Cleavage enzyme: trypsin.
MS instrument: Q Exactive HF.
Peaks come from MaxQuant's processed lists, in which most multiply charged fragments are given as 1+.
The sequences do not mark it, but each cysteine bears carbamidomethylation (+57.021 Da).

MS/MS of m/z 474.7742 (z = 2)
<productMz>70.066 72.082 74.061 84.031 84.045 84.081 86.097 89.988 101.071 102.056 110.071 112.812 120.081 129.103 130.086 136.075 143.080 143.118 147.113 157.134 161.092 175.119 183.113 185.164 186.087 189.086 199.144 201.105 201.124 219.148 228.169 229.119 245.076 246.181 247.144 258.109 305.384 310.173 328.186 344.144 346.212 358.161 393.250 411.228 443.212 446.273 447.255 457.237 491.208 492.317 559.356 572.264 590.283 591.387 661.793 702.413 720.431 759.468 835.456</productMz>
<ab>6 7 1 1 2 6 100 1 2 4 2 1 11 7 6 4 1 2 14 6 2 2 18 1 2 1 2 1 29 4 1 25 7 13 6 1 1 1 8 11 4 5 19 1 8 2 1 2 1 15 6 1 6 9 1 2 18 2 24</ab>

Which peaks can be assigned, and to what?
{"y1": 147.113, "y2": 246.181, "y3": 393.250, "y4": 492.317, "y5": 591.387, "y6": 720.431, "y7": 835.456, "b2": 229.119, "b3": 358.161, "y1-H2O": 129.103, "y1-NH3": 130.086, "y2-H2O": 228.169, "y6-H2O": 702.413, "a2": 201.124, "internal VV": 199.144, "internal VF-CO": 219.148, "internal DE": 245.076, "internal VF": 247.144, "internal EVV": 328.186, "internal DEV": 344.144, "internal VVF": 346.212, "internal DEVV": 443.212, "immonium V": 72.082, "immonium E-H2O": 84.045, "immonium K-NH3": 84.081, "immonium L/I": 86.097, "immonium E": 102.056, "immonium F": 120.081}

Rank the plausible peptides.
- LDEVVFVK 99%

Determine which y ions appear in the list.
y1, y2, y3, y4, y5, y6 and y7.

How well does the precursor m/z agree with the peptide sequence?
From the calculated m/z, 474.7737, an error of +1.1 ppm follows.